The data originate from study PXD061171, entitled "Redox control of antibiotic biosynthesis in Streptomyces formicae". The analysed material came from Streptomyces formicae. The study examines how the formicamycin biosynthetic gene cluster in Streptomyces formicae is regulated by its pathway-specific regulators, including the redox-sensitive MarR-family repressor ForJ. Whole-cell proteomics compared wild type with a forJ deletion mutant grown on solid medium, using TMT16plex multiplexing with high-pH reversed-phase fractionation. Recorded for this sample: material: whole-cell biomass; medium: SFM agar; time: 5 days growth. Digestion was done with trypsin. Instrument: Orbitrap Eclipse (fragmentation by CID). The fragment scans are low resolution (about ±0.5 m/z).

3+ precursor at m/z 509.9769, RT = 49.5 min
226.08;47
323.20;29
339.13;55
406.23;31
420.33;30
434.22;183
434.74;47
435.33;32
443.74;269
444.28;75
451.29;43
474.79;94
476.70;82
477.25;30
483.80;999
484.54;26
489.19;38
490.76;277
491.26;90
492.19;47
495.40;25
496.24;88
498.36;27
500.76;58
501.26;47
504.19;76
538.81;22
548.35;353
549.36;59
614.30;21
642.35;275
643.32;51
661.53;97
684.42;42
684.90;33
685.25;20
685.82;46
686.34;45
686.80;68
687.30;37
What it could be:
#1 [TMTpro]-AEHPQLPK[TMTpro] (probable)
Chemical formula: C57[13C]14H116N14[15N]4O18 | Precursor error: +1.5 ppm | Explained intensity: 41% | Residues the ladder does not order: A1-H3, P4-Q5
Matched peaks:
- b5++ or y1-NH3, 434.22
- y5++, 443.74
- y1, 451.29
- a2, 477.25
- b6++, 490.76
- y2, 548.35
- y2 iso1, 549.36
- a3, 614.30
- b3, 642.35
- b3 iso1, 643.32
- y3, 661.53